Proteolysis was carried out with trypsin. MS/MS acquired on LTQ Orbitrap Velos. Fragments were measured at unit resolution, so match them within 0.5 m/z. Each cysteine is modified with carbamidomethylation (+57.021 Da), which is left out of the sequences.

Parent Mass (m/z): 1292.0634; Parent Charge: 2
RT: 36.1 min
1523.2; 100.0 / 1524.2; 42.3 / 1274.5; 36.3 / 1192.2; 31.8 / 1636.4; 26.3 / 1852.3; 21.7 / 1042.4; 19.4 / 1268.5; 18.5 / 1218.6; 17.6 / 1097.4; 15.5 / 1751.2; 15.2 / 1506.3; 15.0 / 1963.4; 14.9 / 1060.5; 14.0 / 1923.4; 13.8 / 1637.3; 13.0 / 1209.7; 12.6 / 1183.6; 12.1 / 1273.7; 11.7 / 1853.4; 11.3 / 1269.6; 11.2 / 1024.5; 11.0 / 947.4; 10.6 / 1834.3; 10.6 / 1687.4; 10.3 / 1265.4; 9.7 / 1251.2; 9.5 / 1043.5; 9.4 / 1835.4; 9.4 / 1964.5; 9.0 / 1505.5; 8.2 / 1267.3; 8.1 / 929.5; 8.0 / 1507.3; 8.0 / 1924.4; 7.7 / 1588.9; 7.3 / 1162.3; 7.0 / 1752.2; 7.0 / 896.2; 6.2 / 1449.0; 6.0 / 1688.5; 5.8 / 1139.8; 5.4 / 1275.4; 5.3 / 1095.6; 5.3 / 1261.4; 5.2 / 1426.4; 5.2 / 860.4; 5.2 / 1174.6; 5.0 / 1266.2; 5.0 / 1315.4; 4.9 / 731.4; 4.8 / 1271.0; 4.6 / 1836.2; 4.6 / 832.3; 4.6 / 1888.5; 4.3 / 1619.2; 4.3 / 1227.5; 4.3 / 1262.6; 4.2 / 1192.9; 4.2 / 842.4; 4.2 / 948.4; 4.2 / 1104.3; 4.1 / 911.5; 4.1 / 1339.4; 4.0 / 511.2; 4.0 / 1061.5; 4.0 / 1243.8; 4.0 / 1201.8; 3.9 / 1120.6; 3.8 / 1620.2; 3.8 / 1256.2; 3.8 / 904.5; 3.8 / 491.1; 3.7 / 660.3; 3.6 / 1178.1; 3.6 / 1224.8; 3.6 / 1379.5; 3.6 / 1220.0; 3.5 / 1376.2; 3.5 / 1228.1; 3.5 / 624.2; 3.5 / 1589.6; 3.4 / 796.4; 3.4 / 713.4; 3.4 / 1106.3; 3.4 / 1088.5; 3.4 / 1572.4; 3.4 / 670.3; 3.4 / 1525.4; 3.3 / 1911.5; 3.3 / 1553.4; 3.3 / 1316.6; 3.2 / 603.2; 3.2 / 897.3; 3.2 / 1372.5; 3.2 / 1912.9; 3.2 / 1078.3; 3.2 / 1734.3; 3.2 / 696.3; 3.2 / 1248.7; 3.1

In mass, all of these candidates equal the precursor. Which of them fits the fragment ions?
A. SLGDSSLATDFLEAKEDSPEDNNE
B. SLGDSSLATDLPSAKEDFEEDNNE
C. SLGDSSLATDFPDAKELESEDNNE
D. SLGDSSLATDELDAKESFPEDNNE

Best fit: B

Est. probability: 0.99
Peak identities: 1523.2 y13+, 1636.4 y14+, 1923.4 y17+, 1192.2 y22++, 947.4 b10+, 1315.4 b14+, 1572.4 b16+, 1687.4 b17+, 1963.4 b19+, 1251.2 y10-NH3+, 1506.3 y13-NH3+, 948.4 b10+ isotope, 1316.6 b14+ isotope, 1507.3 y13-NH3+ isotope, 1524.2 y13+ isotope, 1637.3 y14+ isotope, 1688.5 b17+ isotope, 1924.4 y17+ isotope, 1964.5 b19+ isotope